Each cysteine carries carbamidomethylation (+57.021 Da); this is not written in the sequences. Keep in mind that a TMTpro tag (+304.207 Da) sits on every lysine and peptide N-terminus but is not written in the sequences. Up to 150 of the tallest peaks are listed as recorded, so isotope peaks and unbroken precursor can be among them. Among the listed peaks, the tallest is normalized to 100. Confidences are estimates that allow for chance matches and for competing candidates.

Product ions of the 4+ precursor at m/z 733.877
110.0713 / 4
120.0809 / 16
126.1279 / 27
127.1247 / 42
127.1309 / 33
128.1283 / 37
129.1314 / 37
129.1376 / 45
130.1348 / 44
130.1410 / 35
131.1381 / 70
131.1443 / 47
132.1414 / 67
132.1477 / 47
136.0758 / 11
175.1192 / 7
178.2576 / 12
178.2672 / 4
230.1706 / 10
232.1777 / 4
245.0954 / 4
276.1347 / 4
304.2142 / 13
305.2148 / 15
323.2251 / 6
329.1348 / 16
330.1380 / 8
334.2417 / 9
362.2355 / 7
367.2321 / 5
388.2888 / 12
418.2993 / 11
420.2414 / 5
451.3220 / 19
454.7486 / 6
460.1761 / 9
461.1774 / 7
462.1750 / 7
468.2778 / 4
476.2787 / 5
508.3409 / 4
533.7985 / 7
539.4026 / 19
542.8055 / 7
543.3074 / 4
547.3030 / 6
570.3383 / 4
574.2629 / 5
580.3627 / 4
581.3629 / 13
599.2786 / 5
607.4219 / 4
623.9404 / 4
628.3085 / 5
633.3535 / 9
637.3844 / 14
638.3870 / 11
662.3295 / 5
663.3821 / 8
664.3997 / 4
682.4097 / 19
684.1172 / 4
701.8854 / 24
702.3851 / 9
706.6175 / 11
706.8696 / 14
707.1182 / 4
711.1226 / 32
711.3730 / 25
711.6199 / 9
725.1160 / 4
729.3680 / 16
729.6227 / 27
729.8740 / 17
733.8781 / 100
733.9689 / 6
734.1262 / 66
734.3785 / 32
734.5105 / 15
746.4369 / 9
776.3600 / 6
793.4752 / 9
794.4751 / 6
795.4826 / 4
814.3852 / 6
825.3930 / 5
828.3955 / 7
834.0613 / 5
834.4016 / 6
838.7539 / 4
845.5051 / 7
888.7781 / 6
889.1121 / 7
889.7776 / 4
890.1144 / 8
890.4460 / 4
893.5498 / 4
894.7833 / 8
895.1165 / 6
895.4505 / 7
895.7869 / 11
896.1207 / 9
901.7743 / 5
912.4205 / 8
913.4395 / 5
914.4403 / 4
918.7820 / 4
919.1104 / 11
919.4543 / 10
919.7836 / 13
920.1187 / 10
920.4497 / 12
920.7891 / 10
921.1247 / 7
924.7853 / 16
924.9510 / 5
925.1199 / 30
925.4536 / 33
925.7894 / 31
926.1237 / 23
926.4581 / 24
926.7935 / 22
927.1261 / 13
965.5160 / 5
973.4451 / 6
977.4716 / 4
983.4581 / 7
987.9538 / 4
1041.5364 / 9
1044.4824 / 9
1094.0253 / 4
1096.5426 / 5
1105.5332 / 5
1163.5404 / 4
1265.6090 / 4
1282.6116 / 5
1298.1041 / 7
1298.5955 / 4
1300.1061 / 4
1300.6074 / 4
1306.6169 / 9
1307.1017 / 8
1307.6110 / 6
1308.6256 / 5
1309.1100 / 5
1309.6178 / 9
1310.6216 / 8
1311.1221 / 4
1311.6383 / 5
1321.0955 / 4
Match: IYTPM[+15.9949]EYKGELASYDMQLR (prob. 90%)
Elemental formula: C119[13C]14H208N26[15N]4O39S2 | Calculated monoisotopic mass: 2931.5007 Da | Cleavages seen: 11 of 18 | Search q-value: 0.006 | Taxon: Mus musculus | Order not fixed by the main ion series: P4-K8, G9-E10, M16-L18
Fragment ions: 126.1279 is reporter ion; 127.1247 is reporter ion; 127.1309 is reporter ion; 128.1283 is reporter ion; 129.1314 is reporter ion; 129.1376 is reporter ion; 130.1348 is reporter ion; 130.1410 is reporter ion; 131.1381 is reporter ion; 131.1443 is reporter ion; 132.1414 is reporter ion; 132.1477 is reporter ion; 136.0758 is Y immonium; 175.1192 is y1; 305.2148 is intact tag; 418.2993 is b1; 547.3030 is y4; 581.3629 is b2; 662.3295 is y5; 664.3997 is b3-H2O; 682.4097 is b3; 729.6227 is precursor-NH3^4; 729.8740 is precursor-NH3^4 13C; 733.8781 is precursor^4; 734.1262 is precursor^4 13C; 734.3785 is precursor^4 13C2; 825.3930 is y6; 912.4205 is y7; 983.4581 is y8; 1096.5426 is y9; 1282.6116 is y11

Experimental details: The sample is from Mus musculus. Sample conditions: material: heart. Proteolytic enzyme: trypsin. MS2 spectra: HCD, acquired on Orbitrap Fusion Lumos.